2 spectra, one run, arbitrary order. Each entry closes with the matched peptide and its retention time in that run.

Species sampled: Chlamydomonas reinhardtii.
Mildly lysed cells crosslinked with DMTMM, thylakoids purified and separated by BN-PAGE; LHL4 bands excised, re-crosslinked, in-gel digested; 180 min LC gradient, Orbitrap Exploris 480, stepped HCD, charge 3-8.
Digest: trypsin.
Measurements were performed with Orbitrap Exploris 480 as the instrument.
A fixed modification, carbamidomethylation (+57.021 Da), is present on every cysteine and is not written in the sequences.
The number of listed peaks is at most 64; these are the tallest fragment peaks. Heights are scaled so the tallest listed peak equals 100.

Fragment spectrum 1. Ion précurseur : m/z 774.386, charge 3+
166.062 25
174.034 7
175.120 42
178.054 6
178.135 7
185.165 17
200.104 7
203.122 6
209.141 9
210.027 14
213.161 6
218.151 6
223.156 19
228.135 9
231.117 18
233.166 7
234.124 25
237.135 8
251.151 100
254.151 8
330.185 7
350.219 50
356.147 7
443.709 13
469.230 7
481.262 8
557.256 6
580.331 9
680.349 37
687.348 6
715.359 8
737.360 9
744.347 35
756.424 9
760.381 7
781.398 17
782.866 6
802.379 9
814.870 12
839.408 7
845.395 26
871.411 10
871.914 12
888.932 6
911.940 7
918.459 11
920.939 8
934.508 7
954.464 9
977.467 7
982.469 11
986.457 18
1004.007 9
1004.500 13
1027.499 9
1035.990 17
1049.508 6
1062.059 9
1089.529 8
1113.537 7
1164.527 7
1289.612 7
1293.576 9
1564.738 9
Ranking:
  LHVMVLGTLEDMHTPNM[Oxidation]GGPR (fairly confident)
What each peak is:
mz,ion
175.120,y1
185.165,internal-VL-CO
203.122,internal-VM-CO
209.141,internal-HV-CO
213.161,internal-VL
223.156,a2
231.117,internal-VM
237.135,internal-HV
251.151,b2
330.185,internal-VMV
350.219,b3
481.262,b4
557.256,y10^2
580.331,b5
680.349,y7-CH4SO
744.347,y7
781.398,y8-CH4SO
782.866,y15-CH4SO^2
814.870,y15^2
839.408,y16-CH4SO^2
845.395,y8
871.411,y16^2
871.914,y16^2 13C
911.940,y17-H2O^2
918.459,y9-CH4SO
920.939,y17^2
954.464,y18-CH4SO^2
977.467,y18-H2O^2
982.469,y9
986.457,y18^2
1027.499,y19-NH3^2
1035.990,y19^2
1164.527,y11-CH4SO
1293.576,y12-CH4SO
Recorded at 79.3 min

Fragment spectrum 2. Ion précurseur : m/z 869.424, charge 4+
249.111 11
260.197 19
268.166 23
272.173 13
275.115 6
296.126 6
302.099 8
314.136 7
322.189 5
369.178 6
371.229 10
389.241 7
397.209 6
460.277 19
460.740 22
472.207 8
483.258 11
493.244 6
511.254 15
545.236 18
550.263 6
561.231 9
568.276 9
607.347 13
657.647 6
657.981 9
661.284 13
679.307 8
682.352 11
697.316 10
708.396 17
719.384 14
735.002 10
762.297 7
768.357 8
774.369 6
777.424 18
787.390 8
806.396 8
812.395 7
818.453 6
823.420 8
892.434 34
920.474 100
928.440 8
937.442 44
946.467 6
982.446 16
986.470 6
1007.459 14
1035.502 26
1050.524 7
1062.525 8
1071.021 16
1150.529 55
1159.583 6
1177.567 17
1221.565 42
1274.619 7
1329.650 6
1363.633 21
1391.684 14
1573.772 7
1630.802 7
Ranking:
  AN[Deamidated]GGPLGEGLDPLHPGGAFDPLGLADDPDTFAELK (fairly confident)
What each peak is:
mz,ion
260.197,y2
268.166,internal-GPL
296.126,internal-PDT-H2O
302.099,internal-ADD
314.136,internal-PDT
371.229,y3-H2O
389.241,y3
397.209,internal-PLGE
460.277,y4
460.740,y8^2
483.258,a6
493.244,b6-H2O
511.254,b6
545.236,internal-PGGAFD
550.263,b7-H2O
568.276,b7
607.347,y5
661.284,internal-PDTFAE
679.307,b8-H2O
697.316,b8
708.396,y6
806.396,b18^2
823.420,y7
920.474,y8
928.440,b20-H2O^2
937.442,b20^2
982.446,b11
1035.502,y9
1071.021,b23^2
1150.529,y10
1221.565,y11
1329.650,b14
1391.684,y13
Recorded at 106.9 min